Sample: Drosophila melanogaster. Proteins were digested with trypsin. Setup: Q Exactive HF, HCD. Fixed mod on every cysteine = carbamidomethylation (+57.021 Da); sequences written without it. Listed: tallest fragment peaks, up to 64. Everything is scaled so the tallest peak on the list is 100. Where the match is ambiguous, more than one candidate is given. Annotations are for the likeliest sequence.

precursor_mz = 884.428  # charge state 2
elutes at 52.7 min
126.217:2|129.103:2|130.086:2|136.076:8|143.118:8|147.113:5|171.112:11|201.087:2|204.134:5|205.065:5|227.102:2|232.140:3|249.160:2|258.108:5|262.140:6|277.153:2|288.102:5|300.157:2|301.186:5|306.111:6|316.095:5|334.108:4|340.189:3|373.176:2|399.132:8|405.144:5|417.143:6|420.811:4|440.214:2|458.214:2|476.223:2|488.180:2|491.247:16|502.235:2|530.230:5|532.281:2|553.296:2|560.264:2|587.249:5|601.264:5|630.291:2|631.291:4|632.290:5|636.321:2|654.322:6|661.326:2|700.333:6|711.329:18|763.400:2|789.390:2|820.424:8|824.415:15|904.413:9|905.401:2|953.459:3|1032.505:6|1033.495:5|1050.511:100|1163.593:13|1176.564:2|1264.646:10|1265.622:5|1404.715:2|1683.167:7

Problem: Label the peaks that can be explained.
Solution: 129.103 = y1-H2O | 130.086 = y1-NH3 | 136.076 = Y immonium | 143.118 = a2 | 147.113 = y1 | 171.112 = b2 | 201.087 = int. AE | 205.065 = int. GM[+15.9949] | 227.102 = int. PE | 258.108 = int. AEG | 262.140 = y2 | 288.102 = int. GM[+15.9949]T-H2O | 300.157 = b3 | 306.111 = int. GM[+15.9949]T | 316.095 = int. EGM[+15.9949]-H2O | 334.108 = int. EGM[+15.9949] | 340.189 = int. LPE | 373.176 = y3-NH3 | 405.144 = int. AEGM[+15.9949] | 440.214 = b5-CH4SO | 491.247 = y4 | 587.249 = b6-H2O | 700.333 = b7-H2O | 711.329 = y6 | 824.415 = y7 | 953.459 = y8 | 1032.505 = y9-H2O | 1033.495 = y9-NH3 | 1050.511 = y9 | 1163.593 = y10 | 1264.646 = y11

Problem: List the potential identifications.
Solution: VAEGM[+15.9949]TLPELGYTQDK - 0.99

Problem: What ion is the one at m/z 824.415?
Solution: m/z 824.415, ion y7, the last 7 residues (LGYTQDK), charge 1+.